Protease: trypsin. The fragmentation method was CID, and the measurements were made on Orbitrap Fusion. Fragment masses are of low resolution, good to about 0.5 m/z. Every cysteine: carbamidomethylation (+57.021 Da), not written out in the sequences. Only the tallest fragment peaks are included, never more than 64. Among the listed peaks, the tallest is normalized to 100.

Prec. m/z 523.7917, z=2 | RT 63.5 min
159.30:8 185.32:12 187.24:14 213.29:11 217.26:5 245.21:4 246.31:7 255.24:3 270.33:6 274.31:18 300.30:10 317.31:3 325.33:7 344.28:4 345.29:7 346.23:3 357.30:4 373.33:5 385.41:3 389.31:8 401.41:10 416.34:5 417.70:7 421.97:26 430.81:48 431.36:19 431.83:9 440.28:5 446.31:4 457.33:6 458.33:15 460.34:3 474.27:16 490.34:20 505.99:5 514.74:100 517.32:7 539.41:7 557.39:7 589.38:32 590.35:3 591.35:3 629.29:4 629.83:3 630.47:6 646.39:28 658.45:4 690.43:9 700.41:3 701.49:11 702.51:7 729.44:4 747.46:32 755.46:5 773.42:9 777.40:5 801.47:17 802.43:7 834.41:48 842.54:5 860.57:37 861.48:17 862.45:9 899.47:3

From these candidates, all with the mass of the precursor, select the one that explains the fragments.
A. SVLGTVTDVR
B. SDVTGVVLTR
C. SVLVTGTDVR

Select A (SVLGTVTDVR).

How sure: 0.99
Annotated peaks:
  159.30 a2
  187.24 b2
  274.31 y2
  300.30 b3
  357.30 b4
  389.31 y3
  421.97 y8-H2O(2+)
  430.81 y8(2+)
  440.28 b5-H2O
  458.33 b5
  490.34 y4
  514.74 prec-H2O(2+)
  539.41 b6-H2O
  557.39 b6
  589.38 y5
  590.35 y5 M+1
  630.47 a7
  658.45 b7
  690.43 y6
  729.44 y7-H2O
  747.46 y7
  755.46 b8-H2O
  773.42 b8
  842.54 y8-H2O
  860.57 y8
  861.48 y8 M+1